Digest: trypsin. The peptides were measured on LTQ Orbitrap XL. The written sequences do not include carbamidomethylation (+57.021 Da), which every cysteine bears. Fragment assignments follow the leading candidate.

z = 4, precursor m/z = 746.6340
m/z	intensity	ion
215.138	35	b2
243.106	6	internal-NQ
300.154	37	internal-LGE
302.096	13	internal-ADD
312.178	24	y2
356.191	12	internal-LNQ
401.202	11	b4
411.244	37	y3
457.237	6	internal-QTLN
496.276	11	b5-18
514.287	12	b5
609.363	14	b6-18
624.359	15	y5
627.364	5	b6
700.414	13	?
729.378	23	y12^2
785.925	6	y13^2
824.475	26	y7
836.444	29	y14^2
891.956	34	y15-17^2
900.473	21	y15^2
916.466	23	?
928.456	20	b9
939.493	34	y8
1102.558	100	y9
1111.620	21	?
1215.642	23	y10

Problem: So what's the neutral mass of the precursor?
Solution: 2982.507 Da, obtained as 4 × (m/z − 1.00728).

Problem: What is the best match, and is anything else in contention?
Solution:
1. TLGELLADDAGQQTLNQIYDSLNVVHR (prob. 0.99)

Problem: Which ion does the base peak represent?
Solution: mz=1102.558; ion=y9; description=the last 9 residues (YDSLNVVHR), charge 1+

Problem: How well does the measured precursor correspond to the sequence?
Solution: The calculated m/z equals 746.6334; accordingly, the error equals +0.7 ppm.